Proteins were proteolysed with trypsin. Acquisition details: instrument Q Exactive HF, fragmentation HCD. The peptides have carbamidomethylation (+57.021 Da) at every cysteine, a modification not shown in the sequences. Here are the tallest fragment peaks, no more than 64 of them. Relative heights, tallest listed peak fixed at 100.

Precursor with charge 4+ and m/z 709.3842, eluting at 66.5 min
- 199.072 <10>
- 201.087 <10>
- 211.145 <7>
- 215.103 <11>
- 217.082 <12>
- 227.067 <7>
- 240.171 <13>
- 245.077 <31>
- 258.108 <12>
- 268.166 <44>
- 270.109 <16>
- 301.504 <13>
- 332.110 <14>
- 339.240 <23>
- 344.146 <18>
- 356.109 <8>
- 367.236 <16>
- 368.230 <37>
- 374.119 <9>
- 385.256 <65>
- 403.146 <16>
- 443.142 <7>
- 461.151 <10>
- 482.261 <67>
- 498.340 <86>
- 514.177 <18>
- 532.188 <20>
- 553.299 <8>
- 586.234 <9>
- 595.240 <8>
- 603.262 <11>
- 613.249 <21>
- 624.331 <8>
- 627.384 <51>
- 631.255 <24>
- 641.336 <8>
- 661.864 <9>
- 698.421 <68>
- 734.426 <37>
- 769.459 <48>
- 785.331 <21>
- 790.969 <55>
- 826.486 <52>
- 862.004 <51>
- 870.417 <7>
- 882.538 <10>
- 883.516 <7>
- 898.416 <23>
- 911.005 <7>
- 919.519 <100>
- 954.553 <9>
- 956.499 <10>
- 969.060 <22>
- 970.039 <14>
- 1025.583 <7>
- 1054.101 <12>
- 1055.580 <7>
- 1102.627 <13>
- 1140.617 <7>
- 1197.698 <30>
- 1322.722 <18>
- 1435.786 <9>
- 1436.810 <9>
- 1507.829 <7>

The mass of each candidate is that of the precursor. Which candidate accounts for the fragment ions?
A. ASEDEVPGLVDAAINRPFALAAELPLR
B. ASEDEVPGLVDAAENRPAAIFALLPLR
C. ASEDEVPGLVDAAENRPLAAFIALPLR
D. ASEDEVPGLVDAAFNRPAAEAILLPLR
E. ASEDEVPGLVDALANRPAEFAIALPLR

ASEDEVPGLVDAAINRPFALAAELPLR (A). Counting the matched b and y ions gives 20 for A, 15 for B, 15 for C, 15 for D and 16 for E.

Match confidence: high, 99%
Annotation: 199.072 = int. SE-H2O, 201.087 = int. AE, 211.145 = int. LP, 215.103 = int. VD, 217.082 = int. SE, 227.067 = int. ED-H2O, 245.077 = int. ED, 258.108 = int. DAA, 268.166 = int. PGL, 270.109 = b3-H2O, 332.110 = int. SED, 344.146 = int. DEV, 356.109 = int. EDE-H2O, 367.236 = int. VPGL, 368.230 = y3-NH3, 374.119 = int. EDE, 385.256 = y3, 403.146 = b4, 461.151 = int. SEDE, 482.261 = int. PGLVD, 498.340 = y4, 514.177 = b5-H2O, 532.188 = b5, 553.299 = int. PGLVDA, 603.262 = a6, 613.249 = b6-H2O, 627.384 = y5, 631.255 = b6, 698.421 = y6, 734.426 = y13++, 769.459 = y7, 785.331 = b8, 790.969 = y14++, 826.486 = y15++, 862.004 = y16++, 870.417 = a9, 882.538 = y8, 898.416 = b9, 911.005 = y17-NH3++, 919.519 = y17++, 969.060 = y18++, 1054.101 = y20++, 1102.627 = y21++, 1197.698 = y11